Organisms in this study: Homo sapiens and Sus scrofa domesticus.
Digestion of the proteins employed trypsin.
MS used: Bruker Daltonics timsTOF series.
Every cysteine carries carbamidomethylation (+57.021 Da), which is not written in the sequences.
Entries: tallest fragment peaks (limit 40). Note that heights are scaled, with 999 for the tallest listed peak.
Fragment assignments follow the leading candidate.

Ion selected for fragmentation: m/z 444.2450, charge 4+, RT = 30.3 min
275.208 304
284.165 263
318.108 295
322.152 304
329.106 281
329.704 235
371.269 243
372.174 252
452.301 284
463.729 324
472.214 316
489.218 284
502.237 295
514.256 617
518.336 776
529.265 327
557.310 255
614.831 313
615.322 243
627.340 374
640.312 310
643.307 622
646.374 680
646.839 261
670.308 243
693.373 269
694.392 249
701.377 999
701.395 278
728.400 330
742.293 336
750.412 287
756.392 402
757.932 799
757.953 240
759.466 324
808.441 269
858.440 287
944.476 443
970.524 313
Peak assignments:
  275.208 y2+ +KK
  646.374 y5+ +EEI
  759.466 y6+ +L
  701.377 y11++
  757.932 y12++ +L
  808.441 y13++ +T
  371.269 y3-NH3+
  372.174 EEL internal
Ranking:
#1 ASTLLRDEELEEIKK (confidence 0.90)
Chemical formula: C76H132N20O28
Calculated monoisotopic mass: 1772.9520 Da
Error: -0.6 ppm
Intensity explained: 27%
Bond coverage: 6 of 14
Residues whose order the peaks leave open: A1-S2, L5-E9, E11-I13